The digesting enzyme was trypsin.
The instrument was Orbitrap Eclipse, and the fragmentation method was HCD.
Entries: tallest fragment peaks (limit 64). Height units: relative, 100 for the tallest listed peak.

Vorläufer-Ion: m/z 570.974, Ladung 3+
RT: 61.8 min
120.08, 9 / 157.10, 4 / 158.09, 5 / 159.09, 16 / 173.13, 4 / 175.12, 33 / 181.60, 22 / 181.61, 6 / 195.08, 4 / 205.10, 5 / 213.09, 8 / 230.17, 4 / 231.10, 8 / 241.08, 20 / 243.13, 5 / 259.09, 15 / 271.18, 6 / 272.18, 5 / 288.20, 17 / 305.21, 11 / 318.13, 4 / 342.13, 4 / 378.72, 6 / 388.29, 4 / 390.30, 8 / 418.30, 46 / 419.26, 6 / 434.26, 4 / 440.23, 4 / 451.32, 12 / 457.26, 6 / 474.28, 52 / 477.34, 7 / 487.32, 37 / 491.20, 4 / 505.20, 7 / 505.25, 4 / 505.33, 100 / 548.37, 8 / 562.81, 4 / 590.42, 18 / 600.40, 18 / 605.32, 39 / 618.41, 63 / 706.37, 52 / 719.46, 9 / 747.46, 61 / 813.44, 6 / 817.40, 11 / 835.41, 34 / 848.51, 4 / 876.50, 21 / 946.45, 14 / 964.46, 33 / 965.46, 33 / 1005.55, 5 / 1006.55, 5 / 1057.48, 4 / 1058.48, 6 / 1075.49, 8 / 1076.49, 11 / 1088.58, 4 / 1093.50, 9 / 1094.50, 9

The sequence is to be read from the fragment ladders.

Neutral precursor mass: 1709.900 Da, from m/z 570.974 at charge 3+.

The y-ion series, read from the C-terminus, with a start of 19.018 (water plus a proton):
y1 175.12: +156.10 = R
y2 288.20: +113.08 = L/I
y3 474.28: +186.08 = W
y4 605.32: +131.04 = M
y5 706.37: +101.05 = T
y6 835.41: +129.04 = E
y7 964.46: +129.05 = E
y8 1093.50: +129.04 = E
From the final y ion to the whole peptide (MH+): 617.41 = an unassigned stretch

For the b series, read from the N-terminus and start from a proton (1.007):
b1 418.30: +417.29 = L/I with the terminal +304.21
b2 505.33: +87.03 = S
b3 618.41: +113.08 = L/I
b4 747.46: +129.05 = E
b5 876.50: +129.04 = E
b6 1005.55: +129.05 = E

The matching sequence is (tmtpro)-LSLEEETMWLR, which has a calculated mass of 1709.898 Da. Telling L from I takes more than these masses.

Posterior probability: 99%
Interpreted peaks: 158.09 y1-NH3; 159.09 Imm-W; 175.12 y1; 213.09 int ET-H2O; 231.10 int ET; 241.08 int EE-H2O; 243.13 int LE; 259.09 int EE; 271.18 y2-NH3; 288.20 y2; 305.21 whole tag; 318.13 int MW; 390.30 a1; 418.30 b1; 457.26 y3-NH3; 474.28 y3; 477.34 a2; 487.32 b2-H2O; 505.33 b2; 590.42 a3; 600.40 b3-H2O; 605.32 y4; 618.41 b3; 706.37 y5; 719.46 a4; 747.46 b4; 817.40 y6-H2O; 835.41 y6; 848.51 a5; 876.50 b5; 946.45 y7-H2O; 964.46 y7; 965.46 y7 isotope; 1005.55 b6; 1006.55 b6 isotope; 1075.49 y8-H2O; 1076.49 y8-H2O isotope; 1088.58 b7-H2O; 1093.50 y8; 1094.50 y8 isotope